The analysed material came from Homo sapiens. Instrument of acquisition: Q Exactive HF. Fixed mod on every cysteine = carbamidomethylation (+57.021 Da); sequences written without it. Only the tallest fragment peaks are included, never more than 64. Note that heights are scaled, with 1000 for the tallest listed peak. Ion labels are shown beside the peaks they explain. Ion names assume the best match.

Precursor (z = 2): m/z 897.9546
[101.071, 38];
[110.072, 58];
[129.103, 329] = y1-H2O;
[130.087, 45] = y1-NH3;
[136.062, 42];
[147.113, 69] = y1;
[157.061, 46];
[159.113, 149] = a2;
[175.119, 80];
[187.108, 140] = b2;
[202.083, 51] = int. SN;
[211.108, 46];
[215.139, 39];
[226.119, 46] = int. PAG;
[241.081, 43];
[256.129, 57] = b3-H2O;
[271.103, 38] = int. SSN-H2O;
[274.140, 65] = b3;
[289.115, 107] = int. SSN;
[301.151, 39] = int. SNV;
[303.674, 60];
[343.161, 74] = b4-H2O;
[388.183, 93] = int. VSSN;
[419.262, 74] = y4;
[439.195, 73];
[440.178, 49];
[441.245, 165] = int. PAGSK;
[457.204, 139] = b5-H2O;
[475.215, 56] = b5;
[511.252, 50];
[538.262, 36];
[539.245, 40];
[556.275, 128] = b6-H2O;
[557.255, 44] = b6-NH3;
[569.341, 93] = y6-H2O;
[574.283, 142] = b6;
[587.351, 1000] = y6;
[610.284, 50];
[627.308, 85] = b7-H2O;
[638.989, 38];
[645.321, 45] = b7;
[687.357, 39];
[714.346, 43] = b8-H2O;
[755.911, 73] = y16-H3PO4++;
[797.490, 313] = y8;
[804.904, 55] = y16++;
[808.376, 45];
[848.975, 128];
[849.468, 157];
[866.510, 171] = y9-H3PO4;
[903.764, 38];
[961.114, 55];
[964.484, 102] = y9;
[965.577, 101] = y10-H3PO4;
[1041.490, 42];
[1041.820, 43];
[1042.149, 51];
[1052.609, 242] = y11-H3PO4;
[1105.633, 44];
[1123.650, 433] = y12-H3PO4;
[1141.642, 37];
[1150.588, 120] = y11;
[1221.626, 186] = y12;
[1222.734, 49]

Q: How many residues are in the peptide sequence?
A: The peptide has 18 residues.

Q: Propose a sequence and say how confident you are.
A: SVSSNVASVS[Phospho]PIPAGSKK
Probability correct: 99%

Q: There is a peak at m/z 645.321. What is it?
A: That's b7 at m/z 645.321, in other words the first 7 residues (SVSSNVA), charge 1+.